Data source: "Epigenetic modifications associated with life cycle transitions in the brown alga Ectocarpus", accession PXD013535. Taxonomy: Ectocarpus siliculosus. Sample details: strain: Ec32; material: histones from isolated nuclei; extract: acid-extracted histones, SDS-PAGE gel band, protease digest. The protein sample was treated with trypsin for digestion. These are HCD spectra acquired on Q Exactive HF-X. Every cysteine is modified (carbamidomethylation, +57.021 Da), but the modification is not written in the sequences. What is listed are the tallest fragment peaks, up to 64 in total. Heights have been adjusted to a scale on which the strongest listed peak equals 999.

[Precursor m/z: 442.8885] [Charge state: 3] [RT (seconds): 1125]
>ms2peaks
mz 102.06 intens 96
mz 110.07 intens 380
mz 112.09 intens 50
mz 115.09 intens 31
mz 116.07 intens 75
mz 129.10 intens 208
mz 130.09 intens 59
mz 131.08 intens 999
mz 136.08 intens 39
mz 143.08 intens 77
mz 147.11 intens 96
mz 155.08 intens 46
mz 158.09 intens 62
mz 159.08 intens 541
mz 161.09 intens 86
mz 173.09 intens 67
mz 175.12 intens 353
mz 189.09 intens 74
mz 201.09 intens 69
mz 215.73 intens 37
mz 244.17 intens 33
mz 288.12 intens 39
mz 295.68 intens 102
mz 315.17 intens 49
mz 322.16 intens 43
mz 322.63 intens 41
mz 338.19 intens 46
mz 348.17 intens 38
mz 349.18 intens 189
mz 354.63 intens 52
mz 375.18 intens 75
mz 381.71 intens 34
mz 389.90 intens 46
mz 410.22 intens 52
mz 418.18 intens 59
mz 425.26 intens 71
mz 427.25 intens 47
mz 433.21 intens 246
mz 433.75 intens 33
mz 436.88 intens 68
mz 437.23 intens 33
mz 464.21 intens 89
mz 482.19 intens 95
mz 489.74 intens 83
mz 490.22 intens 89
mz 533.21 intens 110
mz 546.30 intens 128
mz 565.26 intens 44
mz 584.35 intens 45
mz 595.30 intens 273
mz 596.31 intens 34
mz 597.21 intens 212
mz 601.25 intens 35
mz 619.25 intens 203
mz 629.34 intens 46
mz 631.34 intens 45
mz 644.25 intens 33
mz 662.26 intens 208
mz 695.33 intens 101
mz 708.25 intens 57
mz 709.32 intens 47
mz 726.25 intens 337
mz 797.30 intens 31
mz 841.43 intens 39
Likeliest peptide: HGRPGIGSTN[Deamidated]SSR
Match confidence: 99%
Modifications: deamidation on N10; Calculated mass: 1325.6436 Da; Error: +0.0 ppm; Intensity explained: 24%; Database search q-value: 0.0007; From protein: Ribosomal protein S15 (Esi_0033_0018, D7FXQ7); Protein positions: 99-111
Peak identities:
  175.12 y(1)
  349.18 y(3)
  464.21 y(4)
  565.26 y(5)
  709.32 y(7)
  595.30 y(12)++
  338.19 b(7)++
  381.71 b(8)++
  489.74 b(10)++
  158.09 y(1)-NH3
  436.88 precursor-H2O+++
  110.07 imm. H
  112.09 imm. R-NH3